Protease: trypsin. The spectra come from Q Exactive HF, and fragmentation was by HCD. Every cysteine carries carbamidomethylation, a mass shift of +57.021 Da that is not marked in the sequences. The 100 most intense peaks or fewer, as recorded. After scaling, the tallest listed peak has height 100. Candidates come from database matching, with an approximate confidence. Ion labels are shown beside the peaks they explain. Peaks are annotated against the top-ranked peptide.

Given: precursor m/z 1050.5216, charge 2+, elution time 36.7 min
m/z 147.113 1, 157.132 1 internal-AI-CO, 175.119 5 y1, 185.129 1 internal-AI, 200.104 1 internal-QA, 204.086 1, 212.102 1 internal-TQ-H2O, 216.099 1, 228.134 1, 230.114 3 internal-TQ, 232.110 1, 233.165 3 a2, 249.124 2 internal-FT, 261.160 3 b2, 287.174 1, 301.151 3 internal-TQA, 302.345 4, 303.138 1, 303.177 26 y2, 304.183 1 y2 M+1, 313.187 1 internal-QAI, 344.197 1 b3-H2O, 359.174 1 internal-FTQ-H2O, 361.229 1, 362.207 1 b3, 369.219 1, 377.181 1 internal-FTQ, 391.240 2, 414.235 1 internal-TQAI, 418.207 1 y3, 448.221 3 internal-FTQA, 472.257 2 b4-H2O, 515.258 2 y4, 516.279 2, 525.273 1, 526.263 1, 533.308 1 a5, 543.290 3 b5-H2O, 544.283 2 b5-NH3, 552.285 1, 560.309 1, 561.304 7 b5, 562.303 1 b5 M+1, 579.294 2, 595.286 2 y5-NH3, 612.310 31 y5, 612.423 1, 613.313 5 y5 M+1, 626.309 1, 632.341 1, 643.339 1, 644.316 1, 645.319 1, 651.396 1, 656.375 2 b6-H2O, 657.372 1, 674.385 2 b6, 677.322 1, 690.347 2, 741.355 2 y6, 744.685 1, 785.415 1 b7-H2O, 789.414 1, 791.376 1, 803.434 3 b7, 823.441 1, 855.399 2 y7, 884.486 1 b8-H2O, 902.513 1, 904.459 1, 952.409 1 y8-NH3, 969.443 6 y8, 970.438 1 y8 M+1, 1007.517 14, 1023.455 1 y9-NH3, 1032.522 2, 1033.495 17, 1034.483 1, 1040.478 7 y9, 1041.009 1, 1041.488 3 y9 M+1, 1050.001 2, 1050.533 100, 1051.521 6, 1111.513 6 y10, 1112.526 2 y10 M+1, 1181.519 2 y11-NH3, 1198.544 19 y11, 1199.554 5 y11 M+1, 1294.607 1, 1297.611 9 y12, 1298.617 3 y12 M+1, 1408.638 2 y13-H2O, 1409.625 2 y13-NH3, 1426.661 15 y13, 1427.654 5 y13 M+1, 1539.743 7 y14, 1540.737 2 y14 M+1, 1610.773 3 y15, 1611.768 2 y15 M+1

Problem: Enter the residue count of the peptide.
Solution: 19 amino acid residues.

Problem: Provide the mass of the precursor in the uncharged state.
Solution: A neutral mass of 2099.029 Da follows from (m/z − 1.00728) × 2.

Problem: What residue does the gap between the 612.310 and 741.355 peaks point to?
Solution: Observed 129.045, residue mass 129.043, matched to glutamate (E).

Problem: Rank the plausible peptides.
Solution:
1. LFTQAIEVSAANNEPPDQR, probability 99%